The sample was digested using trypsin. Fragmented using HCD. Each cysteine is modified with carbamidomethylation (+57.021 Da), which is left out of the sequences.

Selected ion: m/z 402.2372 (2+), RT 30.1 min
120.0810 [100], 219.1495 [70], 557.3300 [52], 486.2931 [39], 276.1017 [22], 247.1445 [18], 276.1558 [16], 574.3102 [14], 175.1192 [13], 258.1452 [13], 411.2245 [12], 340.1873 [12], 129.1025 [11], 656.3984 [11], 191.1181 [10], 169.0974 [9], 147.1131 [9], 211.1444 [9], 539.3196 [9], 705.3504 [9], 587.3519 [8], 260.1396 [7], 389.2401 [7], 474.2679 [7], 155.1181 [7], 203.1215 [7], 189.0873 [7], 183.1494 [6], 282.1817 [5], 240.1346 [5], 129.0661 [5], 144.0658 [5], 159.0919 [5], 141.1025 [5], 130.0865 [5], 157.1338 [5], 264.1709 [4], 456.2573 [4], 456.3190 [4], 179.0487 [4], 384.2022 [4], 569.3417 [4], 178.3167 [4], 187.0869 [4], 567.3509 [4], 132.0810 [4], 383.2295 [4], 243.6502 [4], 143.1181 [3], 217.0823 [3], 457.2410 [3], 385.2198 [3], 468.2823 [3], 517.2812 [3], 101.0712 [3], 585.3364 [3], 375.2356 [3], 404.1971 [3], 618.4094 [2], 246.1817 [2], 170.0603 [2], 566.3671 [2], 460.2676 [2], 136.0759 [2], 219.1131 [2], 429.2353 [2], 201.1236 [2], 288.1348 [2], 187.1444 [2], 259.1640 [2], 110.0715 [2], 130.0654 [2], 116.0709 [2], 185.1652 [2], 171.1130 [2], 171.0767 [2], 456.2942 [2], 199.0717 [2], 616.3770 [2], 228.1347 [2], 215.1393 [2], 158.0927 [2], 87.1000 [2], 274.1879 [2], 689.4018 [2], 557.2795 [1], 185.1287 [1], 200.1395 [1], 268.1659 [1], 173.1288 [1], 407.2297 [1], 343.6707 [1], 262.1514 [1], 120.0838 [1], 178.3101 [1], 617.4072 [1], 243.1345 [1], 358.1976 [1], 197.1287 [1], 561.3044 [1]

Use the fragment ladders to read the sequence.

Since the precursor at m/z 402.2372 has charge 2+, its neutral mass is 802.460 Da.

y series read C-terminus first; origin at water plus a proton (19.018):
y1 147.1131: +128.0953 = K
y2 276.1558: +129.0427 = E
y3 389.2401: +113.0843 = L/I
y4 486.2931: +97.0530 = P
y5 557.3300: +71.0369 = A
y6 656.3984: +99.0684 = V
Mass difference, last y ion to MH+: 147.07 = F

The matching sequence is FVAPLEK, which has a calculated mass of 802.459 Da. The masses do not tell L from I, so that choice is not read from the ladders.

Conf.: 99%
Assigned peaks:
mz,ion
120.08,F immonium
129.10,y1-H2O
130.09,y1-NH3
141.10,internal-AP-CO
143.12,internal-VA-CO
147.11,y1
169.10,internal-AP
171.11,internal-VA
183.15,internal-PL-CO
211.14,internal-PL
215.14,internal-LE-CO
219.15,a2
243.13,internal-LE
243.65,y4++
247.14,b2
258.15,y2-H2O
268.17,internal-VAP
276.16,y2
282.18,internal-APL
340.19,internal-PLE
389.24,y3
411.22,internal-APLE
468.28,y4-H2O
486.29,y4
539.32,y5-H2O
557.33,y5
656.40,y6